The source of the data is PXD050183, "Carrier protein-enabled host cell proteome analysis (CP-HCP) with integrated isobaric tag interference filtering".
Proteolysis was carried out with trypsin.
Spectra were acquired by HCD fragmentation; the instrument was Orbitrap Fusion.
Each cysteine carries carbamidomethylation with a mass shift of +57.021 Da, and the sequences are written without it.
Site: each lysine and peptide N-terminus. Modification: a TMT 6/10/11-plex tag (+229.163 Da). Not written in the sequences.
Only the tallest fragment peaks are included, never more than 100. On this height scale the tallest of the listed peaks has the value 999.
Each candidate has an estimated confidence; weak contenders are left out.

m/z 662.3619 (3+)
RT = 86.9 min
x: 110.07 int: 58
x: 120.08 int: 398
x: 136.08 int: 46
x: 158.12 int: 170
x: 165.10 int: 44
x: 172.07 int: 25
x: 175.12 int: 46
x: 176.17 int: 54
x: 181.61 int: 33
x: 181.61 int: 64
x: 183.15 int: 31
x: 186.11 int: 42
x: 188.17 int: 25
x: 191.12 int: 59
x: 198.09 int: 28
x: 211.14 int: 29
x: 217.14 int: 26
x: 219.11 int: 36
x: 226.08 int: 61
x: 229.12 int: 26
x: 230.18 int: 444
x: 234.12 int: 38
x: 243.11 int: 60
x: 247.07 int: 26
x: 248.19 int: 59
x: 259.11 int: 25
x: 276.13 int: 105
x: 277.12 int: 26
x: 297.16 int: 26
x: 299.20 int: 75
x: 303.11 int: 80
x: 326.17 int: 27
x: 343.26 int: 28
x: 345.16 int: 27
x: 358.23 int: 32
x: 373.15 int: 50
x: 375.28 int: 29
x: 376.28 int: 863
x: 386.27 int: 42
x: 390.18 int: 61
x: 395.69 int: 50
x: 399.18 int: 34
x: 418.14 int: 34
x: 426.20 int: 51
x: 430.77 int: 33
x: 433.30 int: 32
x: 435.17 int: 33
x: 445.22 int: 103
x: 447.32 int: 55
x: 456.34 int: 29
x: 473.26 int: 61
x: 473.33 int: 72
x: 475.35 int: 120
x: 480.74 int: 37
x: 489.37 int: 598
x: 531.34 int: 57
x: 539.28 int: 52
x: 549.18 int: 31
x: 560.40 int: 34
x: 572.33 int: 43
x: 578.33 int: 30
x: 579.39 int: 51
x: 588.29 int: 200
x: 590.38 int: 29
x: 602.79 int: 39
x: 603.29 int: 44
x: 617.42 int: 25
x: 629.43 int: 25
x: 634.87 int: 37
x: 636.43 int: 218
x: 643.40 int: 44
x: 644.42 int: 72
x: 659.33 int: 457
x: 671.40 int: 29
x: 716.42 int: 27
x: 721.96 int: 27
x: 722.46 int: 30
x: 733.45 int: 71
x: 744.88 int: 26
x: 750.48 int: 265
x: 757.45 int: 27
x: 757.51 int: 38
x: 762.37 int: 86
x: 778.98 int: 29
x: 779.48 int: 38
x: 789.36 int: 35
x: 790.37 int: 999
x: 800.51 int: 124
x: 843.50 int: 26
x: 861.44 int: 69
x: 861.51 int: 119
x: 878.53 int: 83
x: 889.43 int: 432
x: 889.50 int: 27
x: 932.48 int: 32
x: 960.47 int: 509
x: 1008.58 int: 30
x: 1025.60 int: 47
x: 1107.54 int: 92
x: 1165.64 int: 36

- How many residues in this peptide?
  Its length is 13 residues.

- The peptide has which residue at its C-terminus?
  It is lysine (K).

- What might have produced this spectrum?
  QDDAMVAFQNFIK
Estimated probability: 99%

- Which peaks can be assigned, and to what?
  376.28 y(1)
489.37 y(2)
636.43 y(3)
750.48 y(4)
878.53 y(5)
1025.60 y(6)
358.23 b(1)
473.26 b(2)
588.29 b(3)
659.33 b(4)
790.37 b(5)
889.43 b(6)
960.47 b(7)
1107.54 b(8)
733.45 y(4)-NH3
861.51 y(5)-NH3
1008.58 y(6)-NH3
762.37 a(5)
861.44 a(6)
932.48 a(7)
191.12 int. AF-CO
219.11 int. AF
243.11 int. QN
276.13 int. FQ
120.08 immonium F